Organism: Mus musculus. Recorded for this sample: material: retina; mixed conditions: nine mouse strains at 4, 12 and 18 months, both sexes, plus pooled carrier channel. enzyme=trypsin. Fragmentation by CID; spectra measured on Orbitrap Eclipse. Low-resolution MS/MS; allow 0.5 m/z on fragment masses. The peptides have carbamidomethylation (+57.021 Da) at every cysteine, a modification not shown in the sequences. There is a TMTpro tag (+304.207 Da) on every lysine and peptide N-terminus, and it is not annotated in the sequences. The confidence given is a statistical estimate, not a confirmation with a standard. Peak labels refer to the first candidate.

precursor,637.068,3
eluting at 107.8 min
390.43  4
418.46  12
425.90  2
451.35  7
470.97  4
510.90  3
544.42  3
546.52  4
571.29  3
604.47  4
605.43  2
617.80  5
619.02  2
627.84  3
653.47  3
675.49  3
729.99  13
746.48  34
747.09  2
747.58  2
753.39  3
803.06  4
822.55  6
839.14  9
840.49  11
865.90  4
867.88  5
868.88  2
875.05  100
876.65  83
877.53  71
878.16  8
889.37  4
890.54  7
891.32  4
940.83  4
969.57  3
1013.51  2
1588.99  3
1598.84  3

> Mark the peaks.
390.43: a1 | 418.46: b1 | 451.35: y1 | 470.97: y3 2+ | 544.42: y4 2+ | 604.47: b2 | 605.43: b2 M+1 | 653.47: y6 2+ | 675.49: b3 | 729.99: b7 2+ | 746.48: y7 2+ | 822.55: b4 | 940.83: y3 | 969.57: b5

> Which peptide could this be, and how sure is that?
IWAFFGKK
Confidence in the match: 99%

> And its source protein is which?
Recoverin (Rcvrn, P34057), residues 155 to 162.

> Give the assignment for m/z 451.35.
The peak at m/z 451.35 belongs to y1, i.e. the last residue (K), charge 1+.

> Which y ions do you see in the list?
y1, y3, y4, y6 and y7.